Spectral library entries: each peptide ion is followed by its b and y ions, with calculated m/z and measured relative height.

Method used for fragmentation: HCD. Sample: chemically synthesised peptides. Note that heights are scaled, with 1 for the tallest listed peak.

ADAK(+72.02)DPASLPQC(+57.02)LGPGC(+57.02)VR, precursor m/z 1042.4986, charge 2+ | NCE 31
    moz 175.119; I 1.00; id y1+
    moz 187.071; I 0.14; id b2+
    moz 258.108; I 0.34; id b3+
    moz 274.187; I 0.11; id y2+
    moz 434.218; I 0.02; id y3+
    moz 458.225; I 0.56; id b4+
    moz 572.273; I 0.11; id y10++
    moz 573.251; I 0.57; id b5+
    moz 645.314; I 0.68; id y6+
    moz 670.304; I 0.16; id b6+
    moz 672.332; I 0.06; id y12++
    moz 741.341; I 0.43; id b7+
    moz 813.890; I 0.47; id y15++
    moz 828.373; I 0.48; id b8+
    moz 918.428; I 0.07; id y8+
    moz 941.457; I 0.43; id b9+
    moz 949.467; I 0.05; id y17++
    moz 955.443; I 0.09; id b18++
    moz 1046.487; I 0.03; id y9+
    moz 1166.569; I 0.01; id b11+
    moz 1343.656; I 0.05; id y12+
    moz 1626.773; I 0.70; id y15+
    moz 1650.779; I 0.02; id b16+

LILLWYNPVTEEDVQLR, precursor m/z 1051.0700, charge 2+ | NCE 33
    moz 175.119; I 0.15; id y1+
    moz 227.175; I 0.88; id b2+
    moz 288.203; I 0.05; id y2+
    moz 340.259; I 0.61; id b3+
    moz 416.262; I 0.09; id y3+
    moz 453.344; I 0.08; id b4+
    moz 515.330; I 0.36; id y4+
    moz 593.309; I 0.02; id y10++
    moz 630.357; I 0.09; id y5+
    moz 639.423; I 0.06; id b5+
    moz 650.331; I 0.02; id y11++
    moz 759.400; I 0.11; id y6+
    moz 802.486; I 0.04; id b6+
    moz 888.442; I 0.08; id y7+
    moz 916.529; I 0.01; id b7+
    moz 989.490; I 0.20; id y8+
    moz 1088.558; I 0.08; id y9+
    moz 1185.611; I 1.00; id y10+
    moz 1299.654; I 0.50; id y11+
    moz 1462.717; I 0.56; id y12+
    moz 1648.797; I 0.28; id y13+
    moz 1761.881; I 0.06; id y14+
    moz 1874.965; I 0.01; id y15+

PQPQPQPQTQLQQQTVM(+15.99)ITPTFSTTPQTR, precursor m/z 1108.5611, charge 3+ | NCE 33
    moz 175.119; I 0.16; id y1+
    moz 226.119; I 0.18; id b2+
    moz 323.171; I 0.25; id b3+
    moz 451.230; I 0.35; id b4+
    moz 548.283; I 1.00; id b5+
    moz 848.932; I 0.03; id y15++
    moz 1002.500; I 0.03; id b9+
    moz 1135.574; I 0.03; id y10+

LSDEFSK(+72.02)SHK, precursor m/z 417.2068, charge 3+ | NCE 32
    moz 147.113; I 0.28; id y1+
    moz 201.123; I 0.21; id b2+
    moz 284.172; I 0.16; id y2+
    moz 316.150; I 0.02; id b3+
    moz 329.680; I 0.10; id y5++
    moz 371.204; I 0.22; id y3+
    moz 403.214; I 0.19; id y6++
    moz 445.193; I 0.01; id b4+
    moz 467.735; I 0.09; id y7++
    moz 525.249; I 0.30; id y8++
    moz 568.765; I 1.00; id y9++
    moz 571.320; I 0.19; id y4+
    moz 592.261; I 0.01; id b5+
    moz 658.352; I 0.64; id y5+
    moz 805.420; I 0.49; id y6+
    moz 934.463; I 0.25; id y7+